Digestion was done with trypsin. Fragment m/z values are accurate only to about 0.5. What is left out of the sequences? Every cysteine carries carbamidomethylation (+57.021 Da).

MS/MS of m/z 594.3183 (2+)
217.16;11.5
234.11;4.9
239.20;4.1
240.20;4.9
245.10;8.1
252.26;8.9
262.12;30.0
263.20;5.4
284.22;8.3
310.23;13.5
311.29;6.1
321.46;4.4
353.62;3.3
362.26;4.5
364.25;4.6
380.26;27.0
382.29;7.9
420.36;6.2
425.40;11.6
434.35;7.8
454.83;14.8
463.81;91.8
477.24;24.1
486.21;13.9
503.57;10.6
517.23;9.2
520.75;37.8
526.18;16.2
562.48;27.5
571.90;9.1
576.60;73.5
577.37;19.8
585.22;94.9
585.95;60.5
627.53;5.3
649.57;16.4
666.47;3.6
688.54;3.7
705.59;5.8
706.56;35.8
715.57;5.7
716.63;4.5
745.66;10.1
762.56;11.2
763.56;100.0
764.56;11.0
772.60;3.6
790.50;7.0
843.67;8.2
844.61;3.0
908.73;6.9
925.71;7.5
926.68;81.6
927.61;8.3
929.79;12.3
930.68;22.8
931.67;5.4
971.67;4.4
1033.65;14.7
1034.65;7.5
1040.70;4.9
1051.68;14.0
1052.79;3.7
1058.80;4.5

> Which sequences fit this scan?
FNYGGSGALR[Label:13C(6)15N(4)]K[Label:13C(6)15N(2)]
P(correct): 99%
Alternatives: n/a

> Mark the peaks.
262.12 b2, 321.46 y2, 382.29 y8^2, 425.40 b3, 434.35 y3, 454.83 y9-18^2, 463.81 y9^2, 520.75 y10^2, 562.48 y5, 585.22 parent-18^2, 649.57 y6, 666.47 b7-17, 688.54 y7-18, 706.56 y7, 745.66 y8-18, 763.56 y8, 764.56 y8 iso1, 908.73 y9-18, 926.68 y9, 927.61 y9 iso1, 1033.65 b10, 1034.65 b10 iso1, 1040.70 y10

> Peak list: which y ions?
y2, y3, y5, y6, y7, y8, y9 and y10.

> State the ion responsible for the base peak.
The ion y8 accounts for m/z 763.56: the last 8 residues (GGSGALRK), charge 1+.

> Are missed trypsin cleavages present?
None were missed.